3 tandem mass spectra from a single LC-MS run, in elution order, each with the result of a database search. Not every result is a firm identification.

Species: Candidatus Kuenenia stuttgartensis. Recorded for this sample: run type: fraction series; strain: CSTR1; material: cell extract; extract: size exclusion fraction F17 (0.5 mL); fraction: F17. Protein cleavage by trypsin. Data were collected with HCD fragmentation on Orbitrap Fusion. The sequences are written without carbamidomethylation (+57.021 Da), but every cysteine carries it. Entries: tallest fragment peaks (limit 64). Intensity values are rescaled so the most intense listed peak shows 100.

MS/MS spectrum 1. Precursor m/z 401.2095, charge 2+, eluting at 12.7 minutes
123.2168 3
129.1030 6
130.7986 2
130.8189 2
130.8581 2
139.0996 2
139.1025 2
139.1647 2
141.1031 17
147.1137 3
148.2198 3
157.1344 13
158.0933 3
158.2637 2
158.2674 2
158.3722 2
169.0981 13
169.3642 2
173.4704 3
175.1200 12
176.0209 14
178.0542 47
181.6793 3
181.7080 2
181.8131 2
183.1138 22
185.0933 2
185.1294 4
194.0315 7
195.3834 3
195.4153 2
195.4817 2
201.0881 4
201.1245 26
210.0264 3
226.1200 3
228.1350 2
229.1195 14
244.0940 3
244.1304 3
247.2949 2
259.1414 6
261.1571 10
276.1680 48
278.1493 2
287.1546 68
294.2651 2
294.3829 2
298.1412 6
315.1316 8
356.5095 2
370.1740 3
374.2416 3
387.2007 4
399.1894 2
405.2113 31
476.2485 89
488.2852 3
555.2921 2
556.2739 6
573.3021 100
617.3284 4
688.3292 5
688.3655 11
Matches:
1. LDPAETR (firm)
Modifications: none; Calculated monoisotopic mass: 800.4028 Da; Explained intensity: 67%; Cleavages seen: 6 of 6; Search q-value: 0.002; Protein match: Sulfate adenylyltransferase (sat, Q1Q354); Residues the ladder does not order: none
Fragment ions: y5 at 573.3021; y4 at 476.2485; y5^2 at 287.1546; y2 at 276.1680; y3 at 405.2113; a2 at 201.1245; int. PA-CO at 141.1031; b2 at 229.1195; int. PA at 169.0981; y1 at 175.1200; int. PAE at 298.1412; y2-NH3 at 259.1414; y5-NH3 at 556.2739; y6 at 688.3292; y3-H2O at 387.2007; int. AE at 201.0881; y1-NH3 at 158.0933; y5-H2O at 555.2921; int. PAET at 399.1894; y5-H2O^2 at 278.1493

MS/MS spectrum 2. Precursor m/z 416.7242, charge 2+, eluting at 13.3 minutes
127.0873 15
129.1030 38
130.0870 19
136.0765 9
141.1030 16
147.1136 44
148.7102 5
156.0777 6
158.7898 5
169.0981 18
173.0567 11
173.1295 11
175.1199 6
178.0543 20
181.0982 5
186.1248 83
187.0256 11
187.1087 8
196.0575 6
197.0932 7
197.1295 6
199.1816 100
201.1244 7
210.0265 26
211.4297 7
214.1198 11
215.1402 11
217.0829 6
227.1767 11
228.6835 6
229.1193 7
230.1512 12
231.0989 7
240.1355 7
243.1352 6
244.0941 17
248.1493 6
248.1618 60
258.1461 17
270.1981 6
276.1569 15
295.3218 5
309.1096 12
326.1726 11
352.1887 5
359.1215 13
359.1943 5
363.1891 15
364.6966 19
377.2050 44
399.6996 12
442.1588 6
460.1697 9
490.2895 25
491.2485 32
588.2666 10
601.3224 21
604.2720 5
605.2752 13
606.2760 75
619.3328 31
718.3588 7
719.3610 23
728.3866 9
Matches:
1. NVEITEK (good)
Modifications: none; Calculated monoisotopic mass: 831.4338 Da; Explained intensity: 33%; Cleavages seen: 5 of 6; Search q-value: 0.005; Protein match: Similar to succinate-semialdehyde dehydrogenase [NADP+] (gabD, Q1Q6T5); Residues the ladder does not order: N1-V2
Fragment ions: a2 at 186.1248; y3 at 377.2050; y1 at 147.1136; y1-H2O at 129.1030; y5 at 619.3328; y4 at 490.2895; y5-H2O at 601.3224; y1-NH3 at 130.0870; y2-H2O at 258.1461; y2 at 276.1569; b2 at 214.1198; b2-NH3 at 197.0932; y3-H2O at 359.1943

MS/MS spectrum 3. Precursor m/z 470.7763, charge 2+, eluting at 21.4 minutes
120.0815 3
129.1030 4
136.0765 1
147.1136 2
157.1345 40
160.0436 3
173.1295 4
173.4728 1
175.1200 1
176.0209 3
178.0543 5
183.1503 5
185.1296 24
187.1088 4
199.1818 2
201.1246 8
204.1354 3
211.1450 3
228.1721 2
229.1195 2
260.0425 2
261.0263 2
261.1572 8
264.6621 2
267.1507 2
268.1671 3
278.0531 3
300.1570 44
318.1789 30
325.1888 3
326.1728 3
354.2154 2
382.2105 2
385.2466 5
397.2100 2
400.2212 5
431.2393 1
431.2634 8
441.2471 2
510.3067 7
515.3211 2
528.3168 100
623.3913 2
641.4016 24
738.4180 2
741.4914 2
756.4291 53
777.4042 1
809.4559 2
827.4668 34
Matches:
1. LPGDIAVQK (speculative)
Fragment ions: y8 at 827.4668; a2 at 183.1503; y1-H2O at 129.1030; b2 at 211.1450; b3 at 268.1671; y8-H2O at 809.4559; y1 at 147.1136; b8-NH3 at 777.4042